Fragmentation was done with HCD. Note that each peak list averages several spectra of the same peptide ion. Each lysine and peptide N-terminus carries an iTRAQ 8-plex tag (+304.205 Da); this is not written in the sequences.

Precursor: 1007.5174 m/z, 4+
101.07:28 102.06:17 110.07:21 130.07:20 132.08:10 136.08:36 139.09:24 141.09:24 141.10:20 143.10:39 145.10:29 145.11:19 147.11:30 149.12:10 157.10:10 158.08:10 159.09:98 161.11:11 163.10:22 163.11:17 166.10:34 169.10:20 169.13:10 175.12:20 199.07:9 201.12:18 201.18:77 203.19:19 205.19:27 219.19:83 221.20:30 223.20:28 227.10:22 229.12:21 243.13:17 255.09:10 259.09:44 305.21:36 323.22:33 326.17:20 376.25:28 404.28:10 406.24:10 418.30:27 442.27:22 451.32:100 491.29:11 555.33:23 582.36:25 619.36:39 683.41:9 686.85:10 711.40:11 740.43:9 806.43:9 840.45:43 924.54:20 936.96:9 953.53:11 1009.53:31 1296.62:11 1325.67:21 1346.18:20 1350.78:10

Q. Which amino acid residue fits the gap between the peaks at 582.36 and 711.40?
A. gap=129.04; residue=glutamate (E); residue mass=129.04

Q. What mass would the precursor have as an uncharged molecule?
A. Multiplying (m/z − 1.00728) by 4 gives a neutral mass of 4026.040 Da.

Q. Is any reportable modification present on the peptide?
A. No.

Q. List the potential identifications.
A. HLQQLGQQIQSPDLPAWEDNVGEWIEEMK
Confidence: 99%

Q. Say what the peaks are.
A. imm Q at 101.07, imm E at 102.06, imm H at 110.07, imm W at 159.09, whole tag at 305.21, PDL internal at 326.17, b4++ at 406.24, b1 at 442.27, y1 at 451.32, b6++ at 491.29, y2 at 582.36, b8++ at 619.36, b3 at 683.41, y3 at 711.40, y4 at 840.45, b5 at 924.54, y5 at 953.53, y8 at 1325.67, b9 at 1350.78

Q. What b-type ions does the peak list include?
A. b1, b3, b4, b5, b6, b8 and b9.